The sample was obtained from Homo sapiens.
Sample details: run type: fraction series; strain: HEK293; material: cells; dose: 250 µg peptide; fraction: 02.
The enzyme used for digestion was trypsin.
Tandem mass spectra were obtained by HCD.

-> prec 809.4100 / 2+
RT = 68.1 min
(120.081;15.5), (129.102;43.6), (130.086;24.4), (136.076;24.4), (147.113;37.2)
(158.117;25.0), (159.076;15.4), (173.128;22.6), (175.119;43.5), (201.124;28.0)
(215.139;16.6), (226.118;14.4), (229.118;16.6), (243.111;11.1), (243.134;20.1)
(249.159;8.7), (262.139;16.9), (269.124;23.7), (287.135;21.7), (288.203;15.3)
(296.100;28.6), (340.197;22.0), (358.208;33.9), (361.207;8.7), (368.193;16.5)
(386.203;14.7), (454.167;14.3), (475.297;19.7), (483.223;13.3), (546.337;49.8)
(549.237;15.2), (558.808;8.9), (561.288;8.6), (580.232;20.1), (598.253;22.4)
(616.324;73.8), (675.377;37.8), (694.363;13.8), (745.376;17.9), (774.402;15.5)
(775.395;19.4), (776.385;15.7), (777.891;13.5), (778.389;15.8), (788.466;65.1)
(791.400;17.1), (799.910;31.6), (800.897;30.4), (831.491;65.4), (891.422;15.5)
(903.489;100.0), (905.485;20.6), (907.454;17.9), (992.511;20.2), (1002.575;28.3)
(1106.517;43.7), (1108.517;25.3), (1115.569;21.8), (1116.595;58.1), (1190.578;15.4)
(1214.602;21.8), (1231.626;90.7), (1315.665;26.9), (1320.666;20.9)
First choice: AGTGVDNVDLEAATRK isolated at M+1 (0.90)
Mods: none
Formula: C66H113N21O26
Calculated monoisotopic mass: 1615.8166 Da
Matched intensity: 54%
Backbone bonds with an ion: 10 of 15
Protein match: D-3-phosphoglycerate dehydrogenase (PHGDH, O43175)
Protein positions: 76-91
Measured neutral mass: 1616.805 Da (M+1 peak)
Explained peaks: 129.10 y1-H2O, 130.09 y1-NH3, 147.11 y1, 159.08 internal-GT, 201.12 internal-DL-CO, 215.14 internal-LE-CO, 229.12 internal-DL, 243.13 internal-LE, 269.12 b4-H2O, 287.14 b4, 358.21 a5, 368.19 b5-H2O, 386.20 b5, 475.30 y4, 483.22 b6-H2O, 546.34 y5, 558.81 y10²⁺, 598.25 b7-NH3, 616.32 y11²⁺, 675.38 y6, 694.36 y13²⁺, 788.47 y7, 799.91 precursor-H2O²⁺, 903.49 y8, 1116.60 y10, 1214.60 y11-NH3, 1231.63 y11